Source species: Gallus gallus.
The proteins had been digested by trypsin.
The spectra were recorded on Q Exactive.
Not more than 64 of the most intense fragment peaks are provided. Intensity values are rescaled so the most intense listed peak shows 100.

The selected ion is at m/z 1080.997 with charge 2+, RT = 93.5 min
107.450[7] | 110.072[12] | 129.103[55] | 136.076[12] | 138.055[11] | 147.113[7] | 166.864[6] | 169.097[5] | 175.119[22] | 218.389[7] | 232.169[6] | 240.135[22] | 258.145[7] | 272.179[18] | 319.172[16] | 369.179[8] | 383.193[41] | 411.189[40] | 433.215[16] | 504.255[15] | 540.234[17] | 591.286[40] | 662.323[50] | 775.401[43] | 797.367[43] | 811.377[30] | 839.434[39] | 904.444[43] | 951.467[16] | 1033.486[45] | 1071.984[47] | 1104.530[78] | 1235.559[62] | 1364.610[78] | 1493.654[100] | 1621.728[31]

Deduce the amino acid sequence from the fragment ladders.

The neutral mass is 2159.979 Da for the 2+ precursor at m/z 1080.997.

y series | from C-terminus | start H2O + H+ (19.018):
y1 175.119: +156.101 = R
y3 319.172: +144.053 = a gap consistent with G + S
y4 433.215: +114.043 = N
y5 504.255: +71.040 = A
y6 591.286: +87.031 = S
y7 662.323: +71.037 = A
y8 775.401: +113.078 = L/I
y9 904.444: +129.043 = E
y10 1033.486: +129.042 = E
y11 1104.530: +71.044 = A
y12 1235.559: +131.029 = M
y13 1364.610: +129.051 = E
y14 1493.654: +129.044 = E
Interval from the last y ion to the full peptide (MH+): 667.33 = a gap, left open

Beginning at a proton (1.007), read the b ions from the N-terminus:
b 411.189: +410.182 = a gap, left open
b 540.234: +129.045 = E
b 797.367: +257.133 = a gap consistent with A + W, or E + K, or R + T

The complement of y 1493.654 lies 128.11 from b 540.234: K

Sequence with mass gaps: [410.182 Da]EKEEMAEELASAN[144.053 Da]R. L = Leu or Ile.

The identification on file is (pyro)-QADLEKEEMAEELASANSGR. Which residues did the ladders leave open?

The gap of 410.182 is (pyro)-QADL, calculated 410.180.
The gap of 144.053 is SG, calculated 144.053.
Peptide mass: 2159.964 Da (calculated).

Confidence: 0.90
Fragment assignments:
| m/z | ion |
|---|---|
| 175.12 | y(1) |
| 240.14 | int. EK-H2O |
| 258.15 | int. EK |
| 319.17 | y(3) |
| 383.19 | a(4) |
| 411.19 | b(4) |
| 433.22 | y(4) |
| 504.26 | y(5) |
| 540.23 | b(5) |
| 591.29 | y(6) |
| 662.32 | y(7) |
| 775.40 | y(8) |
| 797.37 | b(7) |
| 811.38 | y(15)^2+ |
| 904.44 | y(9) |
| 1033.49 | y(10) |
| 1071.98 | precursor-H2O^2+ |
| 1104.53 | y(11) |
| 1235.56 | y(12) |
| 1364.61 | y(13) |
| 1493.65 | y(14) |
| 1621.73 | y(15) |